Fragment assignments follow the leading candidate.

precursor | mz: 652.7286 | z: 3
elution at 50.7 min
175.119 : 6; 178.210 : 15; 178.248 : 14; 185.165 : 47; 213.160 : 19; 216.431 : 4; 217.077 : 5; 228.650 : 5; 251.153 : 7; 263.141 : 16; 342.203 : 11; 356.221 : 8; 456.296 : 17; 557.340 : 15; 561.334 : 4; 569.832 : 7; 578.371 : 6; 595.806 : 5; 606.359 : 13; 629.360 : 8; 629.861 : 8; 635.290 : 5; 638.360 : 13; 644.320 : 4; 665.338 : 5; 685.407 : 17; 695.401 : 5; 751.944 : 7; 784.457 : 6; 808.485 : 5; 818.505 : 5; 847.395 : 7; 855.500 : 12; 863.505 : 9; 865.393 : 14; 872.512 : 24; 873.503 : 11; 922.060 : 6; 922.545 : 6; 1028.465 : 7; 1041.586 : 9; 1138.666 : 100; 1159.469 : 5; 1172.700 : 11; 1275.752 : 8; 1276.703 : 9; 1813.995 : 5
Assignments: 175.119 (y1), 185.165 (a2), 213.160 (b2), 228.650 (y4 2+), 342.203 (b3), 356.221 (internal ELL), 456.296 (y4), 557.340 (y5), 569.832 (y11 2+), 629.360 (y12-H2O 2+), 629.861 (y12-NH3 2+), 638.360 (y12 2+), 685.407 (y6), 784.457 (y7), 818.505 (b7), 855.500 (y8), 863.505 (y16-H2O 2+), 872.512 (y16 2+), 922.060 (y17 2+), 1041.586 (y10), 1138.666 (y11), 1172.700 (b11)
Best candidate: LVELLLHPSVAVQTPALR - high, 99%
Modifications: none
Calculated mass: 1955.1568 Da
Error: +3.7 ppm
Share of listed intensity explained: 65%
Observed mass: 1955.164 Da
Stretches of unproven order: S9-V10, P15-L17

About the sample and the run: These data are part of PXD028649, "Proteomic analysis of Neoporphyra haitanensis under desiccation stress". Taxon: Pyropia haitanensis. The digesting enzyme was trypsin. Instrument used: Orbitrap Fusion Lumos. Fragmentation used: HCD.